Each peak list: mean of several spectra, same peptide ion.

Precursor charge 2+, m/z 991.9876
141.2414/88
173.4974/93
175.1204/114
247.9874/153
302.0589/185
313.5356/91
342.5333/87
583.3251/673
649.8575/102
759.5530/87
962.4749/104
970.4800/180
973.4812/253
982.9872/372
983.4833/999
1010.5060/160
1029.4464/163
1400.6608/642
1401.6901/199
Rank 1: RLPTDFNEGAKNNTYSR (60%)
Fragment assignments:
983.4833,prec-NH3 2+
583.3251,b5
1400.6608,y12
982.9872,prec-H2O 2+
973.4812,b8
1010.5060,y9
175.1204,y1

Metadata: The biological source of the sample is Escherichia coli. The data were collected using HCD fragmentation.